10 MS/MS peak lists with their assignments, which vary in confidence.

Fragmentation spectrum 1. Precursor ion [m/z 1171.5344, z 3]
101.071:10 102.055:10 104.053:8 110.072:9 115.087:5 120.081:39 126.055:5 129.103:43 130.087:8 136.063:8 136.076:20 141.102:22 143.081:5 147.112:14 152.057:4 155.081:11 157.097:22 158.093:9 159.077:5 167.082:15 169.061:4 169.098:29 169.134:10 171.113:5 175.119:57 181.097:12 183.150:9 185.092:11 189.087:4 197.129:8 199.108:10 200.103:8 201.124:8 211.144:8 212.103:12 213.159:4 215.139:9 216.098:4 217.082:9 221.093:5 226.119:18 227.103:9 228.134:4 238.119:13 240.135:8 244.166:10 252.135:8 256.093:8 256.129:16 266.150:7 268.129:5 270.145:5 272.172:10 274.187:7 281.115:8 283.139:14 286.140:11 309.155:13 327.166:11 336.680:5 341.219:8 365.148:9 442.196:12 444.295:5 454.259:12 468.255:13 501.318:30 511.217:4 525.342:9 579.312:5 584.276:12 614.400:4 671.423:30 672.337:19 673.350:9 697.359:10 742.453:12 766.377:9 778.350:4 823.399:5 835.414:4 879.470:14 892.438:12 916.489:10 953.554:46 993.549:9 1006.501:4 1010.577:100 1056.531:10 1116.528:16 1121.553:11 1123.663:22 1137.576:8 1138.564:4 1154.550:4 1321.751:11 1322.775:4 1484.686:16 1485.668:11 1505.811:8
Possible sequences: no confident match

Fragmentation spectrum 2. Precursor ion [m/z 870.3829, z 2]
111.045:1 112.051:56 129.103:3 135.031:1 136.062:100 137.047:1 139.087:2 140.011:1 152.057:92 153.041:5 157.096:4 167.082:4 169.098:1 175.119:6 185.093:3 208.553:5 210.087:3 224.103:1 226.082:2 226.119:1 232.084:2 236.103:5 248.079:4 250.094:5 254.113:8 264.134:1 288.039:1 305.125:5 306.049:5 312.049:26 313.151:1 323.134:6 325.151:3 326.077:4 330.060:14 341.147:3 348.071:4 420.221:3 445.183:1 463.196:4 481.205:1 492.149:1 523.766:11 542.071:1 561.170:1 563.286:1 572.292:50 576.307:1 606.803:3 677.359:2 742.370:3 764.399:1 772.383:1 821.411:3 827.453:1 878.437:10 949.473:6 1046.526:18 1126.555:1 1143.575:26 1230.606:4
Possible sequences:
* ASS[Phospho]PSSPPAGGSTGVSSAR (0.90)
* AS[Phospho]SPSSPPAGGSTGVSSAR (0.05)
Labelled peaks under the best match: {"175.119": "y1", "226.119": "PAG internal", "325.151": "b4-H3PO4", "326.077": "b3", "420.221": "y4", "492.149": "b5-H2O", "523.766": "y12 2+", "563.286": "y13-H2O 2+", "572.292": "y13 2+", "576.307": "y6", "606.803": "y14-H2O 2+", "677.359": "y7", "742.370": "y17-H3PO4 2+", "764.399": "y8", "821.411": "y9", "878.437": "y10", "949.473": "y11", "1046.526": "y12", "1126.555": "y13-NH3", "1143.575": "y13", "1230.606": "y14"}

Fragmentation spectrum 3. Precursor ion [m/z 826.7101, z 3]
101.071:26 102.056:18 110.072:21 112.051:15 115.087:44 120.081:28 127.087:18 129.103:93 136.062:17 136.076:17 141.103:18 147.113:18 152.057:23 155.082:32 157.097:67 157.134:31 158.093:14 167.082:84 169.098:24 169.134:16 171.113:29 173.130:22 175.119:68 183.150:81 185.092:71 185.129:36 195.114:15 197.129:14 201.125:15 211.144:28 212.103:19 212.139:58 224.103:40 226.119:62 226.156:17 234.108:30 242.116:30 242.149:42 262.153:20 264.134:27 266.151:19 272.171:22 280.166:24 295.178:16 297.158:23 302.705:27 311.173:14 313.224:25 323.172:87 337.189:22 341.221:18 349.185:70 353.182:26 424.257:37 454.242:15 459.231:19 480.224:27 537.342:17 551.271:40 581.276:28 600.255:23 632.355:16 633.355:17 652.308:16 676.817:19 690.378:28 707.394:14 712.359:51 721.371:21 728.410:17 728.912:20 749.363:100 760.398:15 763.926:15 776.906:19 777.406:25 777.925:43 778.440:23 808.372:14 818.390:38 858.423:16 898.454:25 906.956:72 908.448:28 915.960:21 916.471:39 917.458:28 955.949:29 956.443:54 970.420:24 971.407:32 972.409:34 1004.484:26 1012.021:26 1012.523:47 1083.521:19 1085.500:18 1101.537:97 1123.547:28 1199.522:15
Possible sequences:
* ALGVSLGDDEPPQPSVS[Phospho]PATSMSR (0.98)
Labelled peaks: {"101.071": "Imm-Q", "102.056": "Imm-E", "157.134": "a2", "158.093": "y1-NH3", "175.119": "y1", "185.129": "b2", "242.149": "b3", "262.153": "y2", "313.224": "a4", "323.172": "PPQ internal", "341.221": "b4", "459.231": "y9-H3PO4 2+", "480.224": "y4", "551.271": "y11-H3PO4 2+", "581.276": "y5", "600.255": "y11 2+", "652.308": "y6", "712.359": "y14-H3PO4 2+", "749.363": "y7", "818.390": "y8-H3PO4", "917.458": "y9-H3PO4", "1004.484": "y10-H3PO4", "1101.537": "y11-H3PO4", "1199.522": "y11"}

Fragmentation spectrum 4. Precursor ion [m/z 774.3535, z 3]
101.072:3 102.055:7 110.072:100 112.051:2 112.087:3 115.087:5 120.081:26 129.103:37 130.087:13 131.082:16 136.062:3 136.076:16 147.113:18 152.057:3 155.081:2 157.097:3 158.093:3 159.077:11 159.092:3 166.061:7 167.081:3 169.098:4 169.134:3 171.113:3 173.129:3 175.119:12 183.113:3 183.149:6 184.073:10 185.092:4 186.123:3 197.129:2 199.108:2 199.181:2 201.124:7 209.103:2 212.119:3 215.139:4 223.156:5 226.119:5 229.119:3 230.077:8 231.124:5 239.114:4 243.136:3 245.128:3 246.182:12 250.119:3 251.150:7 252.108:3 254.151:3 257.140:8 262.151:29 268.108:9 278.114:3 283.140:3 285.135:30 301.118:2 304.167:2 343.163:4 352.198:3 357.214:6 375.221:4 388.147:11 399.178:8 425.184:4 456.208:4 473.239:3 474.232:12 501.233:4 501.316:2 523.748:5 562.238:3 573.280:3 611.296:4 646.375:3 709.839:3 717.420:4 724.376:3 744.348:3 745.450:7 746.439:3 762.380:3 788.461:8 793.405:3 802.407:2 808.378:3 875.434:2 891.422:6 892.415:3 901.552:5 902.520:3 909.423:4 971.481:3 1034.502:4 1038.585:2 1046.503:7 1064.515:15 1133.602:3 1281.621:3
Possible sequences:
* FHNYFVTHLPSSS[Phospho]LHPDSR (0.55)
* FHNYFVTHLPSS[Phospho]SLHPDSR (0.20)
* FHNYFVTHLPS[Phospho]SSLHPDSR (0.20)
Labelled peaks under the best match: {"110.072": "Imm-H", "112.087": "Imm-R-NH3", "120.081": "Imm-F", "136.076": "Imm-Y", "157.097": "PS-CO internal", "158.093": "y1-NH3", "167.081": "PS-H2O internal", "173.129": "VT-CO internal", "175.119": "y1", "183.113": "VT-H2O internal", "185.092": "PS internal", "201.124": "VT internal", "223.156": "HL-CO internal", "239.114": "TH internal", "245.128": "y2-NH3", "250.119": "NY-CO internal", "251.150": "HL internal", "252.108": "HN internal", "257.140": "a2", "262.151": "y2", "278.114": "NY internal", "285.135": "b2", "352.198": "THL internal", "399.178": "b3", "425.184": "NYF internal", "474.232": "y4", "523.748": "b8 2+", "562.238": "b4", "611.296": "y5", "724.376": "y6", "793.405": "y7-H3PO4", "808.378": "b6", "875.434": "b15-H3PO4 2+", "891.422": "b7-H2O", "892.415": "b7-H2O 13C", "909.423": "b7", "1064.515": "y10-H3PO4"}

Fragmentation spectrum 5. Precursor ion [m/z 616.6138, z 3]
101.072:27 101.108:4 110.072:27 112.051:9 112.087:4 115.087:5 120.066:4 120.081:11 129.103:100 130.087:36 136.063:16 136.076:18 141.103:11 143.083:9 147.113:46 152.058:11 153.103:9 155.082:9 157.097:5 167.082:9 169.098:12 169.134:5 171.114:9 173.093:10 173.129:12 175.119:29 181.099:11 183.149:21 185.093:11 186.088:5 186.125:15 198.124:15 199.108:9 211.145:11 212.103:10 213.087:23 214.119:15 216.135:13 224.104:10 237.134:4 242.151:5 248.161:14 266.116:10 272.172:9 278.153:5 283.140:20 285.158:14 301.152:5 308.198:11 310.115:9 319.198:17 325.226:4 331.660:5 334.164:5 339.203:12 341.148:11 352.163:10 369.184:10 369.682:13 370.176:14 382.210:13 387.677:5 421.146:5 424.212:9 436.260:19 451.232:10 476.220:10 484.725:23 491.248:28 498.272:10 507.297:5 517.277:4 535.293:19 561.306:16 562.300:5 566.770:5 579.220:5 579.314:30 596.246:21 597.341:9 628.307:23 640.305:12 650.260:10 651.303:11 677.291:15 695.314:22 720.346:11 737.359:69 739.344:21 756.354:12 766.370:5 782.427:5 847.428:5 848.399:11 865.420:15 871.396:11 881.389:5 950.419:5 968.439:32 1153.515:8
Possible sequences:
* KSS[Phospho]VNVANPDQHGDATK (0.90)
* KS[Phospho]SVNVANPDQHGDATK (0.10)
Labelled peaks under the best match: {"101.072": "Imm-Q", "101.108": "a1", "110.072": "Imm-H", "129.103": "y1-H2O", "130.087": "y1-NH3", "143.083": "b3-H3PO4 2+", "147.113": "y1", "198.124": "b2-H2O", "199.108": "b2-NH3", "216.135": "b2", "248.161": "y2", "283.140": "ANP internal", "285.158": "b3-H3PO4", "310.115": "HGD internal", "319.198": "y3", "341.148": "PDQ internal", "369.682": "y7-H2O 2+", "370.176": "y7-NH3 2+", "382.210": "VANP internal", "476.220": "y9-NH3 2+", "484.725": "y9 2+", "491.248": "y5", "498.272": "b5-H3PO4", "579.220": "b5-NH3", "596.246": "b5", "597.341": "b6-H3PO4", "628.307": "y6", "650.260": "PDQHGD internal", "695.314": "b6", "739.344": "y7-NH3", "782.427": "b8-H3PO4", "871.396": "y8", "968.439": "y9", "1153.515": "y11"}

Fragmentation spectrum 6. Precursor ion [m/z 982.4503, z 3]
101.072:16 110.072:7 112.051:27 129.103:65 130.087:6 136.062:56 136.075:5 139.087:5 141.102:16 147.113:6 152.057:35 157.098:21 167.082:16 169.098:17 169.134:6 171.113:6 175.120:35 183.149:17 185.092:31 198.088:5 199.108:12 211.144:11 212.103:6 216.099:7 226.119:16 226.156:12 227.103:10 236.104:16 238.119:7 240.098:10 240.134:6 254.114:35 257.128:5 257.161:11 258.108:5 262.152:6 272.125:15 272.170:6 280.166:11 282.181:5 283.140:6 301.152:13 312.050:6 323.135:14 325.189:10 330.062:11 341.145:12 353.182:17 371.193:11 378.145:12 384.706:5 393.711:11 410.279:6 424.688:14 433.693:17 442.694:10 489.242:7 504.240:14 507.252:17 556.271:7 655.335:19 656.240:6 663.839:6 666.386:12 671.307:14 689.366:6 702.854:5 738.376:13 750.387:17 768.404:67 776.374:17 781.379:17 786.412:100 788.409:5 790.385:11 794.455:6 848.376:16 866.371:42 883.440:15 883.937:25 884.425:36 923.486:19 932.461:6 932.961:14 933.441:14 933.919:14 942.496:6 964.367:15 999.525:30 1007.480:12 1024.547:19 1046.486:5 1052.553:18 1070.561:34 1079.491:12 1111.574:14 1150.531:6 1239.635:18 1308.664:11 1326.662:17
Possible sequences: no confident match

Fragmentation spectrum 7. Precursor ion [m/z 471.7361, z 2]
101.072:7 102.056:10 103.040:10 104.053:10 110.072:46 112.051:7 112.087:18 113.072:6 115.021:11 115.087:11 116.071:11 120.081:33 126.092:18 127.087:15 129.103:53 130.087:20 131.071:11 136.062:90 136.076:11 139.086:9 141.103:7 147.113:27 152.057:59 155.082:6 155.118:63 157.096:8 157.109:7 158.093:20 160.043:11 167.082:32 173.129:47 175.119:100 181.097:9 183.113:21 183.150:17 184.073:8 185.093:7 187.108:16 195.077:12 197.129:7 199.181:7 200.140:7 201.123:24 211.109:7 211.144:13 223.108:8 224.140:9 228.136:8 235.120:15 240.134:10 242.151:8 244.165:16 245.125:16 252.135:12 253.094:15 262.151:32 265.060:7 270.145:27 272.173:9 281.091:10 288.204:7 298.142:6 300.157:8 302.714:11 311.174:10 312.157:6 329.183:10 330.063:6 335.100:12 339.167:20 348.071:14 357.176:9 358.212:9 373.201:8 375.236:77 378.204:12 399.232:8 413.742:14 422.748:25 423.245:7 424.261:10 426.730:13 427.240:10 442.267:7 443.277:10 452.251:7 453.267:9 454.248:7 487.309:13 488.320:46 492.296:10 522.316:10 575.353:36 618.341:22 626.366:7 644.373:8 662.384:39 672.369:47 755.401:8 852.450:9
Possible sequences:
* IS[Phospho]SISLSR (0.85)
* IS[Phospho]SSILSR (0.10)
Labelled peaks under the best match: {"112.087": "Imm-R-NH3", "157.109": "y1-H2O", "158.093": "y1-NH3", "175.119": "y1", "183.113": "b2-H3PO4", "245.125": "y2-NH3", "253.094": "a2", "262.151": "y2", "270.145": "b3-H3PO4", "281.091": "b2", "358.212": "y3-NH3", "375.236": "y3", "422.748": "precursor-H3PO4 2+", "423.245": "precursor-H3PO4 2+ 13C", "575.353": "y5", "644.373": "y6-H2O", "662.384": "y6"}

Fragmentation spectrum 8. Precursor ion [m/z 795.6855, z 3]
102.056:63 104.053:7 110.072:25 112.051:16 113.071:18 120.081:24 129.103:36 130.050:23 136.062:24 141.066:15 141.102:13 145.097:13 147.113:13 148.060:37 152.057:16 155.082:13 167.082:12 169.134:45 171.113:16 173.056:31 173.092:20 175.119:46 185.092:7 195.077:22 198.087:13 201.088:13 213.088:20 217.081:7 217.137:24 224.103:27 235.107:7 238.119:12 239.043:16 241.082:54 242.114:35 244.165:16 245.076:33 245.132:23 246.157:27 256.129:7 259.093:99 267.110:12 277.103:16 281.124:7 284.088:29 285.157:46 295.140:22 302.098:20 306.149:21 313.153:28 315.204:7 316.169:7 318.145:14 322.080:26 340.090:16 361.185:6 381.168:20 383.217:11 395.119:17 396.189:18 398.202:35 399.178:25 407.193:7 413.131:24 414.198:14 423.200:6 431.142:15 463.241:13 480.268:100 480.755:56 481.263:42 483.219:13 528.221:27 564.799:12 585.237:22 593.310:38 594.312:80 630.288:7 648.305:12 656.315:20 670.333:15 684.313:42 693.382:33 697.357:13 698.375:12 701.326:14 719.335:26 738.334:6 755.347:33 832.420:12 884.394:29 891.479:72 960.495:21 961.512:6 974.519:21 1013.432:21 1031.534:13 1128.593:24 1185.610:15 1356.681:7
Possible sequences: unassigned

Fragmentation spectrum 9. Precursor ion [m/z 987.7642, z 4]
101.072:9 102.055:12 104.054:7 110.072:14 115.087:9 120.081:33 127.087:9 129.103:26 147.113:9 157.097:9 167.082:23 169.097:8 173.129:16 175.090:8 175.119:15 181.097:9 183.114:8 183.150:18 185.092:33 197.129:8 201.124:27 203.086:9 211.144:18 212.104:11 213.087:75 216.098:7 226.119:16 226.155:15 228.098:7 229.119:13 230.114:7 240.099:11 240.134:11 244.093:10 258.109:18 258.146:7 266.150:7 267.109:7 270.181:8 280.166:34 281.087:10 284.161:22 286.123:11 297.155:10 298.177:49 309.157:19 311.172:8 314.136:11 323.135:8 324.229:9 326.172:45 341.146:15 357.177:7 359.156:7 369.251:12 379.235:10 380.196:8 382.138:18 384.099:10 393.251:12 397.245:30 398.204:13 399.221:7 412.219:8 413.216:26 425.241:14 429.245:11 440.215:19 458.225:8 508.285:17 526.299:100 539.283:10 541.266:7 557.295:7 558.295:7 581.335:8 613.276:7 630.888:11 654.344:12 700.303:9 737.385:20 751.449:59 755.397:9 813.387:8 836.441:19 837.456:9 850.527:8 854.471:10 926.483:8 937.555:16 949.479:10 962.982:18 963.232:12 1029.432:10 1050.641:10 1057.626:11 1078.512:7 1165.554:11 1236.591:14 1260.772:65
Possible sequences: unidentified

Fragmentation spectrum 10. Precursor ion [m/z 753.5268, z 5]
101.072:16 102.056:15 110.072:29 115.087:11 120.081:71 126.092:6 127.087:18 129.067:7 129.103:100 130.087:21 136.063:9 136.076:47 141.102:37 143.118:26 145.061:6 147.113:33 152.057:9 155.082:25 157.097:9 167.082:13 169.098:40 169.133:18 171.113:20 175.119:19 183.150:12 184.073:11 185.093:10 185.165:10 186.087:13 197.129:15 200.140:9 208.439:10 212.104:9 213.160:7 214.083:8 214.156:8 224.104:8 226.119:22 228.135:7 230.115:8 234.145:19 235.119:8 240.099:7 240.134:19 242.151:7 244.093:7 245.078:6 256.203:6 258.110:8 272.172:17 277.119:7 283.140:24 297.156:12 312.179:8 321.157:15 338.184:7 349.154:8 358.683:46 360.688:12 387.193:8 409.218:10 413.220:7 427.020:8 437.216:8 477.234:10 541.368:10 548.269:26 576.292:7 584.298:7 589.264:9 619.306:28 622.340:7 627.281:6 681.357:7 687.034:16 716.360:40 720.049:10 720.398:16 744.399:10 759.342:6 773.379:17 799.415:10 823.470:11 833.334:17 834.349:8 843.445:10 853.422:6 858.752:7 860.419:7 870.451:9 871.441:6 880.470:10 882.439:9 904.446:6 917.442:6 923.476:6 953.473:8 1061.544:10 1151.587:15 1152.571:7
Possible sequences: no confident match

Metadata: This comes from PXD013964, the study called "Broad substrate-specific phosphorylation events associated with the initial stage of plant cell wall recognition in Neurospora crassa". The sample comes from Neurospora crassa. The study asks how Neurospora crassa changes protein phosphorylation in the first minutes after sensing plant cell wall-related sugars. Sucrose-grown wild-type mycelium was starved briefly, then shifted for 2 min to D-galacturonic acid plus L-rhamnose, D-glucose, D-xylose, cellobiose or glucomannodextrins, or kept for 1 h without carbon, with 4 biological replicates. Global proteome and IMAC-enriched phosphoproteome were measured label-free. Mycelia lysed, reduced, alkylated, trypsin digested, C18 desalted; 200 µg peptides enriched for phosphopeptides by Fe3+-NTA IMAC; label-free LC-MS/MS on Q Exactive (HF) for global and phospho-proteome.